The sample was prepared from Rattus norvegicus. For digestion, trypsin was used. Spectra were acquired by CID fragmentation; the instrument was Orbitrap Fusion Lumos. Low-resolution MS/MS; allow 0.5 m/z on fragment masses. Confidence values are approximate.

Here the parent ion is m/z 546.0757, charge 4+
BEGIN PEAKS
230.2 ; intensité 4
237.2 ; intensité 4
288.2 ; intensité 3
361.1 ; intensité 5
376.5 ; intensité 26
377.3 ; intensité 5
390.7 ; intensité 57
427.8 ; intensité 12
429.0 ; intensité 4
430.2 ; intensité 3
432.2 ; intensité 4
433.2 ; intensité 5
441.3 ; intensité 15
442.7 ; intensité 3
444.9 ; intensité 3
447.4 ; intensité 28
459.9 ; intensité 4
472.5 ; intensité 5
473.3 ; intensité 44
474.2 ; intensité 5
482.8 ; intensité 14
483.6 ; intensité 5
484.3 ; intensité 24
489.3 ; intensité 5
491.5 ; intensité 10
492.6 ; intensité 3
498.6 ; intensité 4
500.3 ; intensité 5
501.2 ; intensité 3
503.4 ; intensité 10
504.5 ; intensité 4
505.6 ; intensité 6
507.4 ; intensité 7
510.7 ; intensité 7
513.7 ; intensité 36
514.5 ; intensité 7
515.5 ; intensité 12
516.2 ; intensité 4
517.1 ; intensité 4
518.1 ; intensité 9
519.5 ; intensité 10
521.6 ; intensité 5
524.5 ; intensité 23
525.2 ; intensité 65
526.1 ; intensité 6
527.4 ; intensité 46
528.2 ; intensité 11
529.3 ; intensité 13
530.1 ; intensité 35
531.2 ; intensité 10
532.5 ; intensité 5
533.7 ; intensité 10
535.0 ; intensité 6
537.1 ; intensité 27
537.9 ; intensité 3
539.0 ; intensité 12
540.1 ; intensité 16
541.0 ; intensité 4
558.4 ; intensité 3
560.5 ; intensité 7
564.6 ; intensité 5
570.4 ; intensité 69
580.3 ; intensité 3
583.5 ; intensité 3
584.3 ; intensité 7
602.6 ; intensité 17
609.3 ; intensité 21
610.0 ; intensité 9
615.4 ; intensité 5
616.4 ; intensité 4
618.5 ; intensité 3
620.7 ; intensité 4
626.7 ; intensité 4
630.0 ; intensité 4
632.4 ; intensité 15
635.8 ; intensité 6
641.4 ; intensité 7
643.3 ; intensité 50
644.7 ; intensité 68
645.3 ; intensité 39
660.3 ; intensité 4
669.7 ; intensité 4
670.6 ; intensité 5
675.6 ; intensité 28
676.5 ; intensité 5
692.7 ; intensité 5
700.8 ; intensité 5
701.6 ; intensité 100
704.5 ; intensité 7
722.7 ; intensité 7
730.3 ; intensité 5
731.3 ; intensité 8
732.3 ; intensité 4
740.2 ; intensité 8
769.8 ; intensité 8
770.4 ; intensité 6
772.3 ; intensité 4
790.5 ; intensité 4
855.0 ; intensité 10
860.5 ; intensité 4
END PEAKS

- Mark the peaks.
    376.5 y1+
  473.3 y2+
  602.6 y3+
  731.3 y4+
  860.5 y5+
  609.3 y6++
  644.7 y7++
  701.6 y8++
  513.7 y9+++
  643.3 b4+
  390.7 b5++
  447.4 b6++
  482.8 b7++
  855.0 b11++
  570.4 b11+++
  527.4 b10+++ or b3-NH3+
  474.2 y2+ isotope
  732.3 y4+ isotope

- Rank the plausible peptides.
  1. (+229.16)-SINVHLAK(+229.16)EEEPK(+229.16)	99%